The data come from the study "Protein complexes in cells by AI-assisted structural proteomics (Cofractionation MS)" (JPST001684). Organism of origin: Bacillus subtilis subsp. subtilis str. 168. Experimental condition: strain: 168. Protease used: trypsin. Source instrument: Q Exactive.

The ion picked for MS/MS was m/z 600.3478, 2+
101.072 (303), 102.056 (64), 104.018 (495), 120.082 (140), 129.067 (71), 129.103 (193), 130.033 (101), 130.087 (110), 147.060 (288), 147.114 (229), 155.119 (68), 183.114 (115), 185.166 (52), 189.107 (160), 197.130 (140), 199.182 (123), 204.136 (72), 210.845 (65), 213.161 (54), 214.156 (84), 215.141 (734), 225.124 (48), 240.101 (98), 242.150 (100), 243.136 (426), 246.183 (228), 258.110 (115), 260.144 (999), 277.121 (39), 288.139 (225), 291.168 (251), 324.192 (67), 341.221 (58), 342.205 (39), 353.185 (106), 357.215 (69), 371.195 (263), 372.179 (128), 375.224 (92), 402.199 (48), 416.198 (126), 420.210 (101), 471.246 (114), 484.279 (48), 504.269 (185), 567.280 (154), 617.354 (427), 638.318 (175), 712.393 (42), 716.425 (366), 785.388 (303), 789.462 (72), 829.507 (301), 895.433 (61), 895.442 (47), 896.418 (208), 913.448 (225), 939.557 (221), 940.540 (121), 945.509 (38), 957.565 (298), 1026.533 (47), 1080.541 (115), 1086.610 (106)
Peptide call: IEQLVLEEVK
How sure: confident
Chemical formula: C54H94N12O18; Calculated mass: 1198.6809 Da; Precursor mass error: +0.1 ppm; Intensity explained: 49%; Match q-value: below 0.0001; Precursor neutral mass: 1198.681 Da; Order not shown by the fragments: none
Matched peaks: 215.141 a2; 617.354 y5; 243.136 b2; 716.425 y6; 101.072 Q immonium; 829.507 y7; 957.565 y8; 371.195 b3; 147.114 y1; 246.183 y2; 939.557 y8-18; 129.103 y1-18; 504.269 y4; 372.179 int(LEE); 940.540 y8-17; 471.246 int(VLEE); 130.087 y1-17; 353.185 b3-18; 1086.610 y9; 375.224 y3; 357.215 y3-18; 324.192 int(VLE-18); 102.056 E immonium; 341.221 int(QLV); 225.124 b2-18; 484.279 b4; 342.205 int(VLE)